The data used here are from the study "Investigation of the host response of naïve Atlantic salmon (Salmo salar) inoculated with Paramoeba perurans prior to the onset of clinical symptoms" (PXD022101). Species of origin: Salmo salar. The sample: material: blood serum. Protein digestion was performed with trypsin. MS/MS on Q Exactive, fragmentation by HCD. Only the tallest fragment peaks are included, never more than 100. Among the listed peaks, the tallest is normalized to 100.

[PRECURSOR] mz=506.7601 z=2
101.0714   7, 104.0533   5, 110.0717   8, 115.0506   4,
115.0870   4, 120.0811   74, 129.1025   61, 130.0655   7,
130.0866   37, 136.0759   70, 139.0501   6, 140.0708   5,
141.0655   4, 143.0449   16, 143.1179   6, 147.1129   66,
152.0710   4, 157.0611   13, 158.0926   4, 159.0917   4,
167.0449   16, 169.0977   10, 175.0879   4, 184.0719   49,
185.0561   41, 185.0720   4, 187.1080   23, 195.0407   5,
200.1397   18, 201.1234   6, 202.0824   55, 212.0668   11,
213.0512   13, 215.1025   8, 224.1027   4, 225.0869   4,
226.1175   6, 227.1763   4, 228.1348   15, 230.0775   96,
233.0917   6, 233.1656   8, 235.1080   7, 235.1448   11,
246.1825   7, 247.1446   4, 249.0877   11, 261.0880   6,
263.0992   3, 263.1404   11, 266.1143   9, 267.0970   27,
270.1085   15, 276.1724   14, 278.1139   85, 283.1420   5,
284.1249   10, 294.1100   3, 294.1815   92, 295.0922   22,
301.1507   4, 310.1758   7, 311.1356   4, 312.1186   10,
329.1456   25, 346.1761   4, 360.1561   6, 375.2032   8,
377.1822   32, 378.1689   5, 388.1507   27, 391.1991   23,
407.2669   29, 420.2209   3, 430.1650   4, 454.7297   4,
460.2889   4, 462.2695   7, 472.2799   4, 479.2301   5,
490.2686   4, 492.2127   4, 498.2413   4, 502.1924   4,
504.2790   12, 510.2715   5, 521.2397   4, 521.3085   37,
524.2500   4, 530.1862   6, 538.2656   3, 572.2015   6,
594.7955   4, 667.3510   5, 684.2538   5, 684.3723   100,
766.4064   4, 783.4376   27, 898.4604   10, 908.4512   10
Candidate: NDVYNIFK
Certainty: almost certain
Elemental formula: C47H69N11O14
Theoretical neutral mass: 1011.5025 Da
Precursor mass error: +3.1 ppm
Backbone bonds with an ion: 7 of 7
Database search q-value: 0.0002
Protein: Alpha-2-macroglobulin isoform X1 (LOC106612540, A0ABM3FAX4)
Protein positions: 696-703
Stretches of unproven order: none
Ion assignments: 120.0811 imm(F); 129.1025 y1-H2O; 130.0866 y1-NH3; 136.0759 imm(Y); 147.1129 y1; 187.1080 int(DV-CO); 200.1397 int(NI-CO); 202.0824 a2; 212.0668 b2-H2O; 213.0512 b2-NH3; 215.1025 int(DV); 228.1348 int(NI); 230.0775 b2; 235.1448 int(VY-CO); 263.1404 int(VY); 276.1724 y2-H2O; 278.1139 int(YN); 294.1815 y2; 301.1507 a3; 311.1356 b3-H2O; 312.1186 b3-NH3; 329.1456 b3; 375.2032 int(NIF); 377.1822 int(VYN); 378.1689 int(DVY); 391.1991 int(YNI); 407.2669 y3; 490.2686 int(VYNI); 492.2127 b4; 498.2413 parent-NH3++; 504.2790 y4-NH3; 521.3085 y4; 538.2656 int(YNIF); 667.3510 y5-NH3; 684.3723 y5; 783.4376 y6; 898.4604 y7